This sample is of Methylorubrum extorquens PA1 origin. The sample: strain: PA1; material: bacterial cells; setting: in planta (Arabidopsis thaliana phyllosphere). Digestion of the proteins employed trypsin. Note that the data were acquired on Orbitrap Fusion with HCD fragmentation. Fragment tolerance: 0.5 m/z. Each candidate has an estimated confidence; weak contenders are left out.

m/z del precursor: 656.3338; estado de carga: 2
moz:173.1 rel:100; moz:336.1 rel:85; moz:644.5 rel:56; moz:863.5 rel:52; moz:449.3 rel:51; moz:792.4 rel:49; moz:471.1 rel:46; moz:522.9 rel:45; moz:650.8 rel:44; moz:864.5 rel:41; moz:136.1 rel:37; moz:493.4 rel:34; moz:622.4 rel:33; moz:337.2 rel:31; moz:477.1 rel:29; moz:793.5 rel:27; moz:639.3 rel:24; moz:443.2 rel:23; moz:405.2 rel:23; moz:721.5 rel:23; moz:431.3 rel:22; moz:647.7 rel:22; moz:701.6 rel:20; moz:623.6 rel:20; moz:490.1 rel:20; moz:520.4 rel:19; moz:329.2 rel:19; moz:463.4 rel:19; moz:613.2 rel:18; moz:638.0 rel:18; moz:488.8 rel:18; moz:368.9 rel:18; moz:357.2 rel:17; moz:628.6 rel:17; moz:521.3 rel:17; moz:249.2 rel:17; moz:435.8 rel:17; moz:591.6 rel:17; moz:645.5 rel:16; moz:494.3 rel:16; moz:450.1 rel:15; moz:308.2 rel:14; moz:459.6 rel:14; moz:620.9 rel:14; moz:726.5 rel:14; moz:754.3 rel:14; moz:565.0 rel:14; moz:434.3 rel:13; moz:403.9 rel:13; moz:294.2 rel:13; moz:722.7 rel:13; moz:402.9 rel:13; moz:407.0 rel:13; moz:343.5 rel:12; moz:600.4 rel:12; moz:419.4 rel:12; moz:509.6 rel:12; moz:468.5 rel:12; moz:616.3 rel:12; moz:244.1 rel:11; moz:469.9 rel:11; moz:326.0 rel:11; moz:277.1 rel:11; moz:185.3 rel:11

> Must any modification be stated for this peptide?
Yep: carbamylation on the N-terminus.

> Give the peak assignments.
173.1 = b1 | 336.1 = b2 | 863.5 = y8 | 449.3 = b3 | 792.4 = y7 | 136.1 = imm Y | 493.4 = y4 | 622.4 = y5 | 793.5 = y7 isotope | 405.2 = y3-NH3 | 721.5 = y6 | 431.3 = b3-H2O | 647.7 = parent-H2O^2+ | 520.4 = b4 | 450.1 = b3 isotope | 308.2 = a2 | 294.2 = y2 | 722.7 = y6 isotope

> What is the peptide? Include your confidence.
(+43.01)-EYLAAVEAQFK (90%)

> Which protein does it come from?
Calcium-binding protein (BK022_10105, A0A1S1P9W6), residues 95 to 105 (shared; other genes: 1).

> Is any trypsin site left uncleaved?
No site was missed.

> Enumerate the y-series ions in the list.
y2, y4, y5, y6, y7 and y8.